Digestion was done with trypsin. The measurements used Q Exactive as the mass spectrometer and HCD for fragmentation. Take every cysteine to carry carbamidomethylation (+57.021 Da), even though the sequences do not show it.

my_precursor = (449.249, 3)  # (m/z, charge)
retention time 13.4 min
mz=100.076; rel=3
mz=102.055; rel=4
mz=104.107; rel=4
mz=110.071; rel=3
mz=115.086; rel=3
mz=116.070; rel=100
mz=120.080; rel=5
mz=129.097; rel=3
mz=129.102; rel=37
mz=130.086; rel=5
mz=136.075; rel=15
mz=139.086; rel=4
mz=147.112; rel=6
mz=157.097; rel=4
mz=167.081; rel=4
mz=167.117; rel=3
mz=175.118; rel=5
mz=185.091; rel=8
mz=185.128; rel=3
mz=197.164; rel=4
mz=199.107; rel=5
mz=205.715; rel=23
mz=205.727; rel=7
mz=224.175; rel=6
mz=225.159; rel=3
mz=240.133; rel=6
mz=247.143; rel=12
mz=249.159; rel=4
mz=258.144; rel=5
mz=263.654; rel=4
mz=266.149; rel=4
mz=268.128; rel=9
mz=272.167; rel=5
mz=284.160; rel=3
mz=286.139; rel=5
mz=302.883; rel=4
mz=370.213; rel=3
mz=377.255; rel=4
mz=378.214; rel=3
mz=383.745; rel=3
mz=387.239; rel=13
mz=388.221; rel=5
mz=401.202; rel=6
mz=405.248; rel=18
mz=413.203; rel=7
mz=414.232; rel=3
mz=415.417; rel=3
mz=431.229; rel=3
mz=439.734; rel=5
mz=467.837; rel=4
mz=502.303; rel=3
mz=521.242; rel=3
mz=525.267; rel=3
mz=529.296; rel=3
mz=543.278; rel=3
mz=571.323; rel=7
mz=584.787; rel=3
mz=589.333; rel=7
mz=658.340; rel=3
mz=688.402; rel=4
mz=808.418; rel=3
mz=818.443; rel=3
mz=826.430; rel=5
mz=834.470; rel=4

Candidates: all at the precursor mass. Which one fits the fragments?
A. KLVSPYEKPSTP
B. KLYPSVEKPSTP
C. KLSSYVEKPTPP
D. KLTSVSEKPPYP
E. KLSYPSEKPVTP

Candidate B. Per candidate, the matched b and y ions number 5 for A, 8 for B, 1 for C, 1 for D and 2 for E.

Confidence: secure, 99%
Fragment ions: y1+ = 116.070; y4+ = 401.202; y5+ = 529.296; y6+ = 658.340; b3+ = 405.248; b4+ = 502.303; b5+ = 589.333; b6+ = 688.402; y2-H2O+ = 199.107; y3-H2O+ = 286.139; y8-H2O+ = 826.430; b2-H2O+ = 224.175; b2-NH3+ = 225.159; b3-H2O+ = 387.239; b3-NH3+ = 388.221; b5-H2O+ = 571.323; a3+ = 377.255; internal PS-CO = 157.097; internal PS-H2O = 167.081; internal PS = 185.091; internal EK-H2O = 240.133; internal EK = 258.144; internal PSV-H2O = 266.149; internal PSV = 284.160; internal PSVE = 413.203; internal KPST = 414.232; immonium E = 102.055; immonium Y = 136.075